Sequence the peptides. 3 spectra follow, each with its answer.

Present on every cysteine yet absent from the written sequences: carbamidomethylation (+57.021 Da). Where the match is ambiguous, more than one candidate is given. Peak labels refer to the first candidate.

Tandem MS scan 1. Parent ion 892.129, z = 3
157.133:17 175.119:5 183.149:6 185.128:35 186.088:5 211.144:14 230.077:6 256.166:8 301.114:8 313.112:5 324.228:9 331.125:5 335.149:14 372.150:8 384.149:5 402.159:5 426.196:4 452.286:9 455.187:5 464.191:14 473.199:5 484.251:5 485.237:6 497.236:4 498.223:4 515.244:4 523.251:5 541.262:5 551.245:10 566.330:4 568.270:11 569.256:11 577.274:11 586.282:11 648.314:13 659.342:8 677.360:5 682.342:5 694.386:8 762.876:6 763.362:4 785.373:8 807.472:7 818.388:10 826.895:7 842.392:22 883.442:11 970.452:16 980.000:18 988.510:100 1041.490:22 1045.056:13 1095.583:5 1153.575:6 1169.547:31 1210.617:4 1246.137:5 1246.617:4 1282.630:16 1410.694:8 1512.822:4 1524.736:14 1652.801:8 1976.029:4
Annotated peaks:
  175.119 y1
  335.149 y2
  464.191 y3
  577.274 y4
  648.314 y5
  785.373 y6
  842.392 y7
  970.452 y8
  1041.490 y9
  1169.547 y10
  1282.630 y11
  1410.694 y12
  1524.736 y13
  762.876 y13(2+)
  1652.801 y14
  826.895 y14(2+)
  883.442 y15(2+)
  1976.029 y17
  988.510 y17(2+)
  1045.056 y18(2+)
  1095.583 y19(2+)
  185.128 b2
  256.166 b3
  485.237 b5
  586.282 b6
  818.388 y14-NH3(2+)
  980.000 y17-NH3(2+)
  568.270 b6-H2O
  569.256 b6-NH3
  682.342 b7-NH3
  157.133 a2
  183.149 internal-LP-CO
  186.088 internal-AN
  211.144 internal-LP
  230.077 internal-ND
  301.114 internal-AND
  313.112 internal-NDT-H2O
  324.228 internal-LPL
  331.125 internal-NDT
  372.150 internal-AAND
  402.159 internal-ANDT
  452.286 internal-PLLQ
  484.251 internal-LQNQ
  566.330 internal-PLLQN
  694.386 internal-PLLQNQ
Putative peptide: IAANDTLPLLQNQIQAQGHAIECR - 99%
Calculated mass: 2673.3657 Da | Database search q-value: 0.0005 | Residues whose order the peaks leave open: I1-A2, N4-D5, P8-L9

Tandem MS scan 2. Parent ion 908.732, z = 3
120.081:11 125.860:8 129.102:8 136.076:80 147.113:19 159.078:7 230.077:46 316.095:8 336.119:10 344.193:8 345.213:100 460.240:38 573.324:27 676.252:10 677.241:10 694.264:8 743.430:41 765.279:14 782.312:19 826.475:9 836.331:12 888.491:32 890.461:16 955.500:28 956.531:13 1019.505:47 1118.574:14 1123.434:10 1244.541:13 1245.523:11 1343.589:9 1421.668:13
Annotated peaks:
  147.113 y1
  345.213 y3
  460.240 y4
  573.324 y5
  743.430 y7
  890.461 y8
  1019.505 y9
  1118.574 y10
  1421.668 y13
  230.077 b2
  782.312 b7
  129.102 y1-H2O
  765.279 b7-NH3
  836.331 b8-NH3
  1123.434 b11-NH3
  159.078 internal-TG
  336.119 internal-YGD
  120.081 Imm-F
  136.076 Imm-Y
Putative peptide: DNYGFNAATGEYGDMVEM(ox)GILDPTK - 90%
Calculated mass: 2723.1731 Da | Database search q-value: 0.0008 | Residues whose order the peaks leave open: D1-N2, Y3-A7, A8-Y12, G13-M15, G19-I20, P23-T24

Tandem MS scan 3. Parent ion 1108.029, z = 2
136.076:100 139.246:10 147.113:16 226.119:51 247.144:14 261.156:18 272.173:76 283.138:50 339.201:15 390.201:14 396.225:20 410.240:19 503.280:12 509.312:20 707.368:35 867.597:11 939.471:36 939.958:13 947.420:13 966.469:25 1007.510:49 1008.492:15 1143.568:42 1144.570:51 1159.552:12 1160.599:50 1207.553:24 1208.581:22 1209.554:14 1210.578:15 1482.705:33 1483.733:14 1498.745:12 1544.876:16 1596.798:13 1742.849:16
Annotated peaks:
  147.113 y1
  261.156 y3
  390.201 y4
  503.280 y5
  707.368 y7
  966.469 y9
  1210.578 y11
  1482.705 y14
  939.471 y18(2+)
  283.138 internal-PGQ
  396.225 internal-PGQI
  136.076 Imm-Y
Putative peptide: SSYPGQITGNMICVGFLEGGK - 90%
Calculated mass: 2214.0449 Da | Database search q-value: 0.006 | Residues whose order the peaks leave open: S1-Y3, P4-I7, T8-N10, M11-I12, C13-V14, G15-F16

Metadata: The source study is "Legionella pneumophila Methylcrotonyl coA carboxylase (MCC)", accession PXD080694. The study covers Legionella pneumophila subsp. pneumophila and Legionella pneumophila subsp. pneumophila str. Philadelphia 1. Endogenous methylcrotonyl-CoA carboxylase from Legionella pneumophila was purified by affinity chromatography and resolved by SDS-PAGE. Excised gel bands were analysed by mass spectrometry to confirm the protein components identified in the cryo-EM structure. StrepXT affinity purification, SDS-PAGE, gel band excision, digestion, LC-MS/MS on Orbitrap Exploris 240. Recorded for this sample: strain: Philadelphia 1 (ATCC 33152); extract: StrepXT affinity purification, SDS-PAGE gel band. Digestion: trypsin. The spectra were recorded on Orbitrap Exploris 240.